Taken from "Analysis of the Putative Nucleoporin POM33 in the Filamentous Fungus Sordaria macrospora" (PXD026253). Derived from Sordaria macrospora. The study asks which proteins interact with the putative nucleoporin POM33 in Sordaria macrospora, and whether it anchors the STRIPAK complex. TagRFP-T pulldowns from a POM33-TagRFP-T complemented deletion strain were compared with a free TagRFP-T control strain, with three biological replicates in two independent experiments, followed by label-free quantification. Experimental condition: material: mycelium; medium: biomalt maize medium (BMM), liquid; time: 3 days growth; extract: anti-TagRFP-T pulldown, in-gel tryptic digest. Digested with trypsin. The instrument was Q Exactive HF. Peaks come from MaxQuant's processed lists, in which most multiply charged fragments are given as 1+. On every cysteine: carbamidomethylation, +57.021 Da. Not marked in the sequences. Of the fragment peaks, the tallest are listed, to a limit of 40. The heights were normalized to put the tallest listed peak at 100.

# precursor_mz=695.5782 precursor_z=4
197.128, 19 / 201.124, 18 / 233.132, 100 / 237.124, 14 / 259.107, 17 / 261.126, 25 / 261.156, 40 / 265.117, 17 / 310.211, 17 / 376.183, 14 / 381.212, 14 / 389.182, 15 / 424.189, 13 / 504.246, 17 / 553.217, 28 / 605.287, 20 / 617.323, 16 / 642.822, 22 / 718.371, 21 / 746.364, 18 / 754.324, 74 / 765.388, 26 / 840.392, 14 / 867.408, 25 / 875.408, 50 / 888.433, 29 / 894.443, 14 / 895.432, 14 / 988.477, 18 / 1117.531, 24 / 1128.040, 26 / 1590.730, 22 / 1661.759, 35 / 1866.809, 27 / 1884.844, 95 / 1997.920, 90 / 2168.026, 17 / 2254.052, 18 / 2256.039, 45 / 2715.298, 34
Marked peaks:
- 261.156: y2 +NK
- 376.183: y3 +D
- 504.246: y4 +Q
- 617.323: y5 +L
- 746.364: y6 +E
- 875.408: y7 +E
- 988.477: y8 +L
- 1884.844: y16
- 1997.920: y17 +I
- 2168.026: y19 +GI
- 1128.040: y20++ +S
- 840.392: y22+++ +YT
- 261.126: b2 +M(ox)I
- 424.189: b3 +Y
- 1866.809: y16-H2O
- 197.128: b2-CH4SO
- 605.287: b6-CH4SO
- 718.371: b7-CH4SO
- 233.132: a2
- 201.124: int(IS)
- 237.124: int(YT-CO)
- 265.117: int(YT)
Leading candidate: M(ox)IYTSGIISDANKEETLEELQDNK with a sodium ion in place of a proton (+21.982 Da) (unlocalised) 90%
Protein: sphingolipid C(9)-methyltransferase (SMACR_02133, A0A8S8ZW78)
Residues: 226-249
Organism: Sordaria macrospora
Measured neutral mass: 2778.284 Da